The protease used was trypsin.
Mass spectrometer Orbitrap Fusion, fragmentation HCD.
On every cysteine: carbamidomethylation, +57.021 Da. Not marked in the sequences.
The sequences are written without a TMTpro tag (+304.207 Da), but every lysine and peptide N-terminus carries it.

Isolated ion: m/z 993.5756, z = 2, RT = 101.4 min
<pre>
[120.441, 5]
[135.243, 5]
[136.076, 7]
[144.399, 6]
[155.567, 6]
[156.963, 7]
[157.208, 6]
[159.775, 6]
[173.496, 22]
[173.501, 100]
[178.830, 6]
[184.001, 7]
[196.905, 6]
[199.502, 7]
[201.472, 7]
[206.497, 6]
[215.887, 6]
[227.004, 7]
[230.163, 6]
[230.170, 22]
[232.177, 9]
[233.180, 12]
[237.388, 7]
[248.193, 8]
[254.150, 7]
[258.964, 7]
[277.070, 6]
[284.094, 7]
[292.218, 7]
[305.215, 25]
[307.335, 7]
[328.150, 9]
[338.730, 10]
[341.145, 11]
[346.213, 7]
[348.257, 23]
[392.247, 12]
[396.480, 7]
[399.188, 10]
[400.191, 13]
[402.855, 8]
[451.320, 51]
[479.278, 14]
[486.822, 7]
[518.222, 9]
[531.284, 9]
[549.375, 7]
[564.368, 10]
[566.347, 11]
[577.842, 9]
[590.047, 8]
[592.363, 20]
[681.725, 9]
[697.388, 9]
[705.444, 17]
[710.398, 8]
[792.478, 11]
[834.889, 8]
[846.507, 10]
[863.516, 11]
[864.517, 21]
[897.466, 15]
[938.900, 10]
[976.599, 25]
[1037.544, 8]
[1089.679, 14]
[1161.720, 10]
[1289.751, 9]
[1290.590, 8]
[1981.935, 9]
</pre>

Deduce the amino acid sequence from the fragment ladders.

The 2+ precursor ion, m/z 993.5756, has neutral mass 1985.137 Da.

y series, read from the C-terminus, beginning at water plus a proton (19.018):
y1 451.320: +432.302 = K(+304.21)
y2 566.347: +115.027 = D
y3 697.388: +131.041 = M
y5 897.466: +200.078 = a gap that fits A + E (order open)
Last y -> MH+ (whole peptide): 1088.68 = an open gap

b series from the N-terminal end, starting value H+ (1.007):
b1 392.247: +391.240 = S with the terminal +304.21
b2 479.278: +87.031 = S
b3 592.363: +113.085 = L/I
b4 705.444: +113.081 = L/I
b5 792.478: +87.034 = S
b6 863.516: +71.038 = A
b7 976.599: +113.083 = L/I
b8 1089.679: +113.080 = L/I
b10 1289.751: +200.072 = a gap that fits A + E (order open)
MH+ - H2O - last b ion: 678.38 = an open gap

Reading, N- to C-terminus: SSLLSALL[200.072 Da]MDK (unresolved stretches are given as masses). Read L as L or I.

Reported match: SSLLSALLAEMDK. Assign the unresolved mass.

AE accounts for the 200.072 gap (calc. 200.080).
Calculated mass 1985.136 Da; observed 1985.137 Da.

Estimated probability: 99%
Ions assigned: 305.22: cleaved tag, 392.25: b1, 451.32: y1, 479.28: b2, 564.37: a3, 566.35: y2, 592.36: b3, 697.39: y3, 705.44: b4, 792.48: b5, 863.52: b6, 897.47: y5, 976.60: b7, 1089.68: b8, 1289.75: b10